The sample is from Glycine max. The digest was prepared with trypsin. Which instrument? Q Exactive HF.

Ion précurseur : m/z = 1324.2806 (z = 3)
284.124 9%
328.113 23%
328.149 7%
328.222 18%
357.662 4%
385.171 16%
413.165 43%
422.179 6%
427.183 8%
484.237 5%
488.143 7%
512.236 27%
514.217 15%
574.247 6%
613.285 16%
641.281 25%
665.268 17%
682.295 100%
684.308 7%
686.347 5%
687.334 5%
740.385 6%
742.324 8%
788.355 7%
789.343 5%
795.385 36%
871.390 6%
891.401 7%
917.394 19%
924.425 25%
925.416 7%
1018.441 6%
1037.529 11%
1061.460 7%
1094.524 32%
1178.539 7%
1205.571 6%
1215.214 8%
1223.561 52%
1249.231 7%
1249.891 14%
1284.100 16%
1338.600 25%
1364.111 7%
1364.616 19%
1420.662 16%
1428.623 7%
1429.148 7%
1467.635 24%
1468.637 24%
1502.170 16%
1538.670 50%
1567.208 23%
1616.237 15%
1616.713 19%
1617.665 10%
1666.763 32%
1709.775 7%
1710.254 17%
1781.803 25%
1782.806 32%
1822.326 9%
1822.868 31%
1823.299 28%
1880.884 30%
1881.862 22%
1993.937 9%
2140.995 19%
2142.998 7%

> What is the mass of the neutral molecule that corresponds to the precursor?
Mass (neutral) 3969.820 Da, computed as (m/z − 1.00728) × 3.

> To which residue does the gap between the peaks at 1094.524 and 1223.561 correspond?
Peak-to-peak difference 129.037; matches glutamate (E), residue mass 129.043.

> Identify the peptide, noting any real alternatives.
LITPEGEVEFEC(cam)PDDVFIVDKAEDEGIELPYSC(cam)R 99%

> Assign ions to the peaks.
y5+ 682.295
y10+ 1223.561
y13+ 1538.670
internal-PEGE 413.165
y6+ 795.385
y14+ 1666.763
y15+ 13C 1782.806
y9+ 1094.524
y16+ 1880.884
internal-PEGEV 512.236
y11+ 1338.600
y7+ 924.425
y15+ 1781.803
y12+ 13C 1468.637
y12+ 1467.635
internal-PDD 328.113
y18+ 2140.995
y23++ 13C 1364.616
b14+ 1616.713
b3+ 328.222
y5-NH3+ 665.268
y25++ 1502.170
y22++ 1284.100
internal-TPEG 385.171
y27++ 1616.237
y8+ 1037.529
y4-H2O++ 284.124
y17+ 1993.937
y31++ 1822.326
internal-PDDV 427.183
y23++ 1364.111
y24++ 1428.623
y15++ 891.401
internal-C(cam)PDD 488.143
internal-TPE 328.149
y10-H2O+ 1205.571
b7+ 740.385
y3+ 422.179
internal-PDDVF 574.247
internal-PDDVFI 687.334

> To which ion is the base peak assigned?
m/z 682.295: y5+, the last 5 residues (PYSCR), charge 1+.

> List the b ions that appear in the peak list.
b3, b7 and b14.

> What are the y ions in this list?
y3, y5, y6, y7, y8, y9, y10, y11, y12, y13, y14, y15, y16, y17, y18, y22, y23, y24, y25, y27 and y31.

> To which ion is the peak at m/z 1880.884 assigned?
That peak, m/z 1880.884, is y16+: the last 16 residues (VDKAEDEGIELPYSCR), charge 1+.